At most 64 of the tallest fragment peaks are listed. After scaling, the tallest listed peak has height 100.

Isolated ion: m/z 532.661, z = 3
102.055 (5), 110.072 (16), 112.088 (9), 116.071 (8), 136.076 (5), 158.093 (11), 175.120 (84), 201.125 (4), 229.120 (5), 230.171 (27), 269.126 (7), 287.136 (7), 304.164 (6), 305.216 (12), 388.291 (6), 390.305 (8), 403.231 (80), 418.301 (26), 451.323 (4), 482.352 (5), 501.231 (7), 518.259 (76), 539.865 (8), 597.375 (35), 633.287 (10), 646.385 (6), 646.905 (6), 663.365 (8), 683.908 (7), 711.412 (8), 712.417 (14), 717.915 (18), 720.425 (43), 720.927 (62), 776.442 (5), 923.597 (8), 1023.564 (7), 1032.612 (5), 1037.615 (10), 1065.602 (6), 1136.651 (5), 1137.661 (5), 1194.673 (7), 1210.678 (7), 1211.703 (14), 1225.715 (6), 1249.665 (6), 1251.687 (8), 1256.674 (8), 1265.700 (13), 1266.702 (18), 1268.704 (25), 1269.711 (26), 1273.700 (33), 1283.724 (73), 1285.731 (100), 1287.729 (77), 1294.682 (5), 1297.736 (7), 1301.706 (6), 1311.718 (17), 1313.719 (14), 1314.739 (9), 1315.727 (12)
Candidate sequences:
  [+304.2071]-LIK[+304.2071]DDVER (prob. 0.99)
Mods: a TMTpro tag on the N-terminus and a TMTpro tag on K3
Matched intensity: 34%
From protein: Pyridoxal-dependent decarboxylase domain-containing protein 1 (Pdxdc1, Q99K01)
Residues: 224-231
Taxon: Mus musculus
Residues the ladder does not order: none
Assigned peaks:
y1: 175.120
y2: 304.164
y3: 403.231
y4: 518.259
y5: 633.287
y6: 1065.602
b1: 418.301
b3++: 482.352
b4++: 539.865
b5++: 597.375
b6++: 646.905
y1-NH3: 158.093
y2-NH3: 287.136
y4-NH3: 501.231
a1: 390.305
internal K[+304.2071]DD: 663.365
immonium E: 102.055
immonium R-NH3: 112.088
cleaved tag: 305.216

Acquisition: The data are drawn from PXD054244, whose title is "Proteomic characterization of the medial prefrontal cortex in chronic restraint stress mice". This sample is of Mus musculus origin. The sample: material: medial prefrontal cortex. Peptides were produced with trypsin as the protease. Data acquired on Orbitrap Fusion Lumos.